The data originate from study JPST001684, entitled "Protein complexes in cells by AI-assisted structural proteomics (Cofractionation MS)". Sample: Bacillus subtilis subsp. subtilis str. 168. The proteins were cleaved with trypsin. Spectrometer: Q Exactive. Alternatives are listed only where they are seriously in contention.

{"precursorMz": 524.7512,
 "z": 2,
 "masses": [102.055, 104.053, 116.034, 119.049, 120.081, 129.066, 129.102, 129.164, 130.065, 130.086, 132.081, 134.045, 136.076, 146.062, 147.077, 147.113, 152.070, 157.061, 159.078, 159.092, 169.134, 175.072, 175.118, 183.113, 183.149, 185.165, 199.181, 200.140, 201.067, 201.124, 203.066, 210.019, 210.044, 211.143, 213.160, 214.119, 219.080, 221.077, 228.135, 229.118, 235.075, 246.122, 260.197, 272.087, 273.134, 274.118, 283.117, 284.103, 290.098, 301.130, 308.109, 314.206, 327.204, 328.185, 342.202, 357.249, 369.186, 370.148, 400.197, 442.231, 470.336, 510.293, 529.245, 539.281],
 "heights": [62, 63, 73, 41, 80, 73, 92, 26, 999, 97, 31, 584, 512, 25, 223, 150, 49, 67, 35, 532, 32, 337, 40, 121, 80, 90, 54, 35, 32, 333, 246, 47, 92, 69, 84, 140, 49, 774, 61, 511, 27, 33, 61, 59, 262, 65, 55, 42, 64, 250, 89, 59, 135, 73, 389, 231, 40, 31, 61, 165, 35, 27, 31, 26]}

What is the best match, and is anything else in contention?
IDIVNWSSD
Conf.: strong
Alternatives: none in contention

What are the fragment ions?
  116.034 y1-H2O
  134.045 y1
  159.092 imm W
  201.124 a2
  203.066 y2-H2O
  221.077 y2
  229.118 b2
  290.098 y3-H2O
  308.109 y3
  314.206 a3
  327.204 IVN internal
  328.185 DIV internal
  342.202 b3
  400.197 VNW internal
  442.231 DIVN internal

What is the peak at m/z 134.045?
m/z: 134.045 | Ion: y1 | Description: the last residue (D), charge 1+